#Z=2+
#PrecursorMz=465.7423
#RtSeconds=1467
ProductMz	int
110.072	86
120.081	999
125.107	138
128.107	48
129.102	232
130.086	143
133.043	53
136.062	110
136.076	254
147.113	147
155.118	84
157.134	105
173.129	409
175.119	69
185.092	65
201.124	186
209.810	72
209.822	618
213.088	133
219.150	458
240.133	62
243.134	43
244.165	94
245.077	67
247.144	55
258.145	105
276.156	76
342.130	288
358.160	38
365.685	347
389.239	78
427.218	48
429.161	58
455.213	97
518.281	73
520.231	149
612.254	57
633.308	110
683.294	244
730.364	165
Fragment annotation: 147.113: y1 +K, 276.156: y2 +E, 389.239: y3 +I, 518.281: y4 +E, 633.308: y5 +D, 730.364: y6 +P, 365.685: y6^2+, 201.124: b2 +LS, 129.102: y1-H2O, 130.086: y1-NH3, 258.145: y2-H2O, 173.129: a2, 342.130: int PDE, 358.160: int DEI, 429.161: int SPDE, 455.213: int PDEI
Match: LSPDEIEK
Match probability: 99%
Calculated mass: 929.4706 Da; Matched intensity: 38%; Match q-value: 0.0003

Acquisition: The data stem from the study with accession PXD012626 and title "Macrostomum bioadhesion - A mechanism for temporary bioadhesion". Organism of origin: Macrostomum lignano. Recorded for this sample: strain: DV1. Protein digestion was performed with trypsin. The instrument in this experiment was Q Exactive; ions were fragmented by HCD.